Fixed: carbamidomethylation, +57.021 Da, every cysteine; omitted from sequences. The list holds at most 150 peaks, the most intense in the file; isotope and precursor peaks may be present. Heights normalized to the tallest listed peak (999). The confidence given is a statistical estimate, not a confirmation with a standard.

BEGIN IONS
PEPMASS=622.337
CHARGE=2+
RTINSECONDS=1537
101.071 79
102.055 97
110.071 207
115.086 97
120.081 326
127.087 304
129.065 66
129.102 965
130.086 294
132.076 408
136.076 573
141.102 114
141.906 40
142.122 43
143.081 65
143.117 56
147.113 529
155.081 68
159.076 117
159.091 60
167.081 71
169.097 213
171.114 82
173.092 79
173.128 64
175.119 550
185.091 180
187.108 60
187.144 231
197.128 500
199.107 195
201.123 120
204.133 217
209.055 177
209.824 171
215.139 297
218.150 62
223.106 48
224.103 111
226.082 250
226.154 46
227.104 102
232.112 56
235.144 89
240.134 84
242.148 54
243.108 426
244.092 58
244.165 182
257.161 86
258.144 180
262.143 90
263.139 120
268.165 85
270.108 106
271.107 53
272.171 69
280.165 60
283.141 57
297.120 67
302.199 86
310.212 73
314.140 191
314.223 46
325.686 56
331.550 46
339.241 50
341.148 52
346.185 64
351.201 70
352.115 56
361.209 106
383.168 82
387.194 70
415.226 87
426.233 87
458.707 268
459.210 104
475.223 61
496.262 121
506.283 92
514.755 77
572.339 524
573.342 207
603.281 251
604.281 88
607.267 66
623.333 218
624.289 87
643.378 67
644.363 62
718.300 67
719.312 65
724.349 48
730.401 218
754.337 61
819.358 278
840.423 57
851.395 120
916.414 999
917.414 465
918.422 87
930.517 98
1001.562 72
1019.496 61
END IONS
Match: NQASLSAPSLQK [secure]
Molecular formula: C52H90N16O19
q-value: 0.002
From protein: Uncharacterized protein (PHATRDRAFT_44924, B7FW47)
Protein positions: 511-522
Taxon: Phaeodactylum tricornutum
Precursor neutral mass: 1242.659 Da
Stretches of unproven order: N1-Q2, S4-L5, P8-Q11
Fragment ions: 147.11 [y1], 572.34 [y5], 643.38 [y6], 730.40 [y7], 930.52 [y9], 1001.56 [y10], 243.11 [b2], 314.14 [b3], 129.10 [y1-H2O], 130.09 [y1-NH3], 257.16 [y2-H2O], 258.14 [y2-NH3], 226.08 [b2-NH3], 297.12 [b3-NH3], 383.17 [b4-H2O], 101.07 [Q immonium], 573.34 [y5 13C]

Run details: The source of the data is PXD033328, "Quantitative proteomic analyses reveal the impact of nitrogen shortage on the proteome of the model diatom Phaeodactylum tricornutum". Source organism: Phaeodactylum tricornutum. Experimental condition: strain: Pt1 CCMP2561; material: cells; time: 7 days. The proteins had been digested by trypsin. Acquired on Q Exactive HF with HCD.